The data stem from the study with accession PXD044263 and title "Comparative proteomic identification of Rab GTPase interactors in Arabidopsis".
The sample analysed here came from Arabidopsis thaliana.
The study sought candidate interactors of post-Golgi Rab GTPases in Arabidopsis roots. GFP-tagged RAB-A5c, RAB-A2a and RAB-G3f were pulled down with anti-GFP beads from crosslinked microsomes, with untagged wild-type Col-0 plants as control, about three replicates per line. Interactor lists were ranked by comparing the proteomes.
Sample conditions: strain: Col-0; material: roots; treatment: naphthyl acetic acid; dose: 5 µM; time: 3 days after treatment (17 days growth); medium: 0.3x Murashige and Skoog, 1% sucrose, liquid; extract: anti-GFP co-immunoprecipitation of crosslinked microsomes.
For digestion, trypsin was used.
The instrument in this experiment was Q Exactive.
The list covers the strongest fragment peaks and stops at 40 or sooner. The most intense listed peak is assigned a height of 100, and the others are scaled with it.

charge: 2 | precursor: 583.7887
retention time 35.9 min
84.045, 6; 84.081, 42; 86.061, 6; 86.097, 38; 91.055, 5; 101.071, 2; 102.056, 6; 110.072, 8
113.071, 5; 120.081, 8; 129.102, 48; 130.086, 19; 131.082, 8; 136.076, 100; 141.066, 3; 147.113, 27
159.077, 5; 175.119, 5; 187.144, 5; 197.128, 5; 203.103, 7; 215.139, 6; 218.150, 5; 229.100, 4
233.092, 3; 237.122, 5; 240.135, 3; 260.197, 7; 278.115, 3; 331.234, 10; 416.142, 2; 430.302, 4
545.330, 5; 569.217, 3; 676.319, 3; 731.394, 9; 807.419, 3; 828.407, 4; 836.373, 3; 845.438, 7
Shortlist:
#1 GTYNGEDVAIK	0.99
Molecular formula: C50H79N13O19
Calculated mass: 1165.5615 Da
Precursor mass error: +1.1 ppm
Bond coverage: 8 of 10
Explained peaks:
84.045, 6 [immonium E-H2O]; 84.081, 42 [immonium K-NH3]; 86.061, 6 [unknown]; 86.097, 38 [immonium L/I]; 91.055, 5 [unknown]; 101.071, 2 [unknown]; 102.056, 6 [immonium E]; 110.072, 8 [unknown]
113.071, 5 [unknown]; 120.081, 8 [unknown]; 129.102, 48 [y1-H2O]; 130.086, 19 [y1-NH3]; 131.082, 8 [a2]; 136.076, 100 [immonium Y]; 141.066, 3 [b2-H2O]; 147.113, 27 [y1]
159.077, 5 [b2]; 175.119, 5 [unknown]; 187.144, 5 [unknown]; 197.128, 5 [unknown]; 203.103, 7 [unknown]; 215.139, 6 [unknown]; 218.150, 5 [unknown]; 229.100, 4 [unknown]
233.092, 3 [unknown]; 237.122, 5 [unknown]; 240.135, 3 [unknown]; 260.197, 7 [y2]; 278.115, 3 [internal-YN]; 331.234, 10 [y3]; 416.142, 2 [internal-NGED]; 430.302, 4 [y4]
545.330, 5 [y5]; 569.217, 3 [unknown]; 676.319, 3 [unknown]; 731.394, 9 [y7]; 807.419, 3 [unknown]; 828.407, 4 [y8-NH3]; 836.373, 3 [unknown]; 845.438, 7 [y8]